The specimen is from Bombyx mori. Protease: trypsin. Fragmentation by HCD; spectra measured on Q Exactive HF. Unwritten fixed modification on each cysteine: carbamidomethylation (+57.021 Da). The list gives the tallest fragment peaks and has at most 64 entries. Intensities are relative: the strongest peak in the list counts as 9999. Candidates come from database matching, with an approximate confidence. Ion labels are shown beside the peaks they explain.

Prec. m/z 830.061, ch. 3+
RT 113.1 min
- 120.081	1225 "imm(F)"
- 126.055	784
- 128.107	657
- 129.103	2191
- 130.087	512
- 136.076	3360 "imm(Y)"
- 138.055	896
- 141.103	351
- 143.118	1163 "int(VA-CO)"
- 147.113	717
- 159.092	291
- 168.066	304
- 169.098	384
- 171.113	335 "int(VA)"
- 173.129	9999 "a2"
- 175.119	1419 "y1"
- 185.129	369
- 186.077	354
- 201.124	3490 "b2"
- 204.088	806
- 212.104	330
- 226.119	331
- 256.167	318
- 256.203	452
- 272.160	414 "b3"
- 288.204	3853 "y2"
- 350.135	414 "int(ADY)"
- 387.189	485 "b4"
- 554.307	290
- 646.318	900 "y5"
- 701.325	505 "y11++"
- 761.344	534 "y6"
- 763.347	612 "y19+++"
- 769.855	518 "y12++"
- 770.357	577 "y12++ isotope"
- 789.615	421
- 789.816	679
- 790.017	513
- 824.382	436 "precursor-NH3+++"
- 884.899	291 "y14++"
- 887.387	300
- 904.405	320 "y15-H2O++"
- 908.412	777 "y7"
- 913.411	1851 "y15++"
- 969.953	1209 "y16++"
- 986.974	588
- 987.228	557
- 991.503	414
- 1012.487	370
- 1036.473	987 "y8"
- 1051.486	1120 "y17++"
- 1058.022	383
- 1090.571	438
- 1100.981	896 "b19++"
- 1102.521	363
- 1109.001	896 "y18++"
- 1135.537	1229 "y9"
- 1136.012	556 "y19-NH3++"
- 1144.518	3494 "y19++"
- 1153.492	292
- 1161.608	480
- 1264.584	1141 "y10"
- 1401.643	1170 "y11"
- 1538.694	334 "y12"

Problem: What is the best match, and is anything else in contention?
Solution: TVADYLGTEHHEVQFDENDIR (high)